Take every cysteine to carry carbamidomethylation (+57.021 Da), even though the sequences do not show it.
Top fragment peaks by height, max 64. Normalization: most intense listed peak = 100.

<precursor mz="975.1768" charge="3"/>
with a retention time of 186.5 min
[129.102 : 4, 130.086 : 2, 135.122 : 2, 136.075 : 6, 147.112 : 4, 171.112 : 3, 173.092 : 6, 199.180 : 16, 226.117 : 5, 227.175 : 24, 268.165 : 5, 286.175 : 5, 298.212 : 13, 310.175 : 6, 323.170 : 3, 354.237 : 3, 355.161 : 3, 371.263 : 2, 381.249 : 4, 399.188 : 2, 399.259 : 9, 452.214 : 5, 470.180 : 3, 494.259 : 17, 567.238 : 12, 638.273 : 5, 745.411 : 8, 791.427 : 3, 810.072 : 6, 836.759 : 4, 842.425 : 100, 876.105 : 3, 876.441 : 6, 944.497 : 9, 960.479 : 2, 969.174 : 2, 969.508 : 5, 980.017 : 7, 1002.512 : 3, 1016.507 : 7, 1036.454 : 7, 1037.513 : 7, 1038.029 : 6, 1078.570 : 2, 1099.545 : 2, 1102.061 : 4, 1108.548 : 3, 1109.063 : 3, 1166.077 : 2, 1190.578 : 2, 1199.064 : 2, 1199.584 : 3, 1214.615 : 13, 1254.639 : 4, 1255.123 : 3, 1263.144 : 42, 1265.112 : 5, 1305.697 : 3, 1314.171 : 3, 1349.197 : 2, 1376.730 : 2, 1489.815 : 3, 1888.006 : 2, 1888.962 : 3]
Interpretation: ILATPPQEDAPSVDIANIRMPSLPSYK
Chance of being right: 99%
Calculated monoisotopic mass: 2922.5161 Da; Matched intensity: 59%; From protein: Transketolase (TKT, P29401); Neutral mass: 2922.509 Da; Order not fixed by the main ion series: E8-D9, P11-D14, N17-I18, R19-M20, P21-L23, P24-S25
Ions assigned: 129.102 -> y1-H2O, 130.086 -> y1-NH3, 136.075 -> Imm-Y, 147.112 -> y1, 173.092 -> int(AT), 199.180 -> a2, 226.117 -> int(PQ), 227.175 -> b2, 268.165 -> int(LAT-H2O), 286.175 -> int(LAT), 298.212 -> b3, 310.175 -> y2, 323.170 -> int(PPQ), 355.161 -> int(PQE), 371.263 -> a4, 381.249 -> b4-H2O, 399.188 -> int(PSVD), 399.259 -> b4, 452.214 -> int(PPQE), 494.259 -> y4, 567.238 -> int(PPQED), 638.273 -> int(PPQEDA), 745.411 -> y13²⁺, 791.427 -> y7, 876.105 -> y24³⁺, 876.441 -> y24³⁺+i, 944.497 -> y17²⁺, 969.174 -> parent-H2O³⁺, 969.508 -> parent-NH3³⁺, 980.017 -> y18²⁺, 1078.570 -> y9, 1102.061 -> y20²⁺, 1166.077 -> y21²⁺, 1214.615 -> y22²⁺, 1263.144 -> y23²⁺, 1305.697 -> y11, 1376.730 -> y12, 1489.815 -> y13, 1888.006 -> y17

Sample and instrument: In terms of species, the sample is from Homo sapiens. The protein sample was treated with trypsin for digestion. Precursor fragmentation: HCD.